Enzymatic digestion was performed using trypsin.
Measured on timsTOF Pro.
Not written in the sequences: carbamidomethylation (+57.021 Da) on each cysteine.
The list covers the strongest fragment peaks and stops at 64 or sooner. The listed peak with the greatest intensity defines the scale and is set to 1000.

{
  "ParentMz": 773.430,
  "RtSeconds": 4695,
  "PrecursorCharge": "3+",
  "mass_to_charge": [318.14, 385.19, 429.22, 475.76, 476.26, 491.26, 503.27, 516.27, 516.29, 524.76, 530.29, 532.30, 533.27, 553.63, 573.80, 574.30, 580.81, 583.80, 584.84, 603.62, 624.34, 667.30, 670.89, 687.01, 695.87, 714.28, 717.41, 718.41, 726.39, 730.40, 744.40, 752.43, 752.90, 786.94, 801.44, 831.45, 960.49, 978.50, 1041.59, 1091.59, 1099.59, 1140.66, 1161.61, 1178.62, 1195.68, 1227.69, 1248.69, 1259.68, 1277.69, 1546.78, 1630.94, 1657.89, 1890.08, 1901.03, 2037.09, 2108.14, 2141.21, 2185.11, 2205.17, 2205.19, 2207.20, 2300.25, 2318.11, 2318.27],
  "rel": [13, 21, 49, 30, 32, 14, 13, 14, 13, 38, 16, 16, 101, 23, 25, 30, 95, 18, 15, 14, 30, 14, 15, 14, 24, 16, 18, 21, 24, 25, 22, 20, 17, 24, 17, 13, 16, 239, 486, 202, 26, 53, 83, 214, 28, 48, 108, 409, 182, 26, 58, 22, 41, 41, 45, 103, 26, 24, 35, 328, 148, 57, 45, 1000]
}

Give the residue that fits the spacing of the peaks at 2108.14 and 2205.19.
Taking the difference yields 97.05, in agreement with proline (P), residue mass 97.05.

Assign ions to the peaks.
717.41  y_7
1041.59  y_10 +PQV
1140.66  y_11 +V
1227.69  y_12 +S
670.89  y_13(2+) +L
1890.08  y_18
2037.09  y_19 +M[+15.9949]
2108.14  y_20 +A
2205.19  y_21 +P
429.22  b_4
744.40  b_7 +LTT
978.50  b_9 +PH
1091.59  b_10 +L
1178.62  b_11 +S
1277.69  b_12 +V
801.44  b_15(2+) +PQV
1901.03  b_18 +GLE
2141.21  y_21-CH4SO
726.39  b_7-H2O
960.49  b_9-H2O
580.81  b_11-H2O(2+)
1259.68  b_12-H2O
2318.27  p
624.34  int. PQVGLE

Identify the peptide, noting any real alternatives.
- IPAM[+15.9949]LTTPHLSVPQVGLELASK	confident, 99%

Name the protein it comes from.
Vitellogenin domain-containing protein (pum2, A0A8C7PRF0, Oncorhynchus mykiss), residues 1262 to 1283 (other genes whose proteins hold it: 3).

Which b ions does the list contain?
b4, b7, b9, b10, b11, b12, b15 and b18.

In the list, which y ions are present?
y7, y10, y11, y12, y13, y18, y19, y20 and y21.

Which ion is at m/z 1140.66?
You are looking at y_11 at m/z 1140.66, which corresponds to the last 11 residues (VPQVGLELASK), charge 1+.